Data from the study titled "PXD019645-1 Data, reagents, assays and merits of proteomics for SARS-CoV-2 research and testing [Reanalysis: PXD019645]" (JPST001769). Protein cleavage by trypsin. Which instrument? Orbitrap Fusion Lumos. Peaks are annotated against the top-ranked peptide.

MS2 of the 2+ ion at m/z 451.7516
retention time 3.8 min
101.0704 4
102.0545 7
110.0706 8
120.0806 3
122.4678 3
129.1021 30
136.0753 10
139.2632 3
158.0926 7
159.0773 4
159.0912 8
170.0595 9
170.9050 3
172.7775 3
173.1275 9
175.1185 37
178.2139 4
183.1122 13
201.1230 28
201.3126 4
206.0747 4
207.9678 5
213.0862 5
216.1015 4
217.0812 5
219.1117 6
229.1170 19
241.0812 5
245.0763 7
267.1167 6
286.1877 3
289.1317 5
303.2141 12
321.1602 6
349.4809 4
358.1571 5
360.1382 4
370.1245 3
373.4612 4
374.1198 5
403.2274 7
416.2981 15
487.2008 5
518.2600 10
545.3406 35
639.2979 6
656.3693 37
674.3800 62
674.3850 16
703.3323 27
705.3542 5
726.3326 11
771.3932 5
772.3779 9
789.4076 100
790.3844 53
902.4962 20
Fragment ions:
* 175.1185 = y1
* 303.2141 = y2
* 416.2981 = y3
* 545.3406 = y4
* 674.3850 = y5
* 789.4076 = y6
* 229.1170 = b2
* 358.1571 = b3
* 487.2008 = b4
* 158.0926 = y1-NH3
* 286.1877 = y2-NH3
* 656.3693 = y5-H2O
* 771.3932 = y6-H2O
* 772.3779 = y6-NH3
* 201.1230 = a2
* 902.4962 = precursor
* 217.0812 = int DE-CO
* 245.0763 = int DE
* 374.1198 = int DEE
* 102.0545 = Imm-E
Top hit: LDEELKR
Confidence: 99%
PTMs: none
Theoretical neutral mass: 901.4869 Da
Precursor error: +1.9 ppm
Bond coverage: 6 of 6